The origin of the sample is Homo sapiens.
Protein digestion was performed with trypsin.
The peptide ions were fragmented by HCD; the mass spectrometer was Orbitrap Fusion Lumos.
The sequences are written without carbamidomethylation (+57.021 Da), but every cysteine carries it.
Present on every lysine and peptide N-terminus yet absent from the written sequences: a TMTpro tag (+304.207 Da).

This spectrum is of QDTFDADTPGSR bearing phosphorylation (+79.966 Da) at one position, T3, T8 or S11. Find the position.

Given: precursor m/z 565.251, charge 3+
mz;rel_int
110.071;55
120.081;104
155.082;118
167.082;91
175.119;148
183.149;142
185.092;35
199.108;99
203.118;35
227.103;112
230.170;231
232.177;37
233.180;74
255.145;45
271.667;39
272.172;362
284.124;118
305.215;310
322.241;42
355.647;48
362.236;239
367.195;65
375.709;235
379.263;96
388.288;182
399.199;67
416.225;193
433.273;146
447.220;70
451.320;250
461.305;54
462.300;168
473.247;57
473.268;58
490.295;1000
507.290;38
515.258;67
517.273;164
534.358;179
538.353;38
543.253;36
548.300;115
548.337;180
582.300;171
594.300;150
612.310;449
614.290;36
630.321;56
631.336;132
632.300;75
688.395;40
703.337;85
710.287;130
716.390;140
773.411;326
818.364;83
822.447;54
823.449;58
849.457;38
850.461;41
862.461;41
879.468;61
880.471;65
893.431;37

The modification sits at T3, so the peptide is QDT(ph)FDADTPGSR. T3, not T8, is consistent with y5 at 517.273, y7 at 703.337 and y8 at 818.364. With the modification on T3 there is a fit to y4 at 416.225, y5 at 517.273 and y7 at 703.337; with it on S11 there is not.

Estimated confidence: confident
Annotated peaks:
- tag ion, 305.215
- y4, 416.225
- y5, 517.273
- y1, 175.119
- b1, 433.273
- b3-98, 631.336
- b2, 548.300
- imm(F), 120.081
- y7, 703.337
- y8, 818.364
- y6, 632.300
- y4-17, 399.199
- b5-98, 893.431
- y6-18, 614.290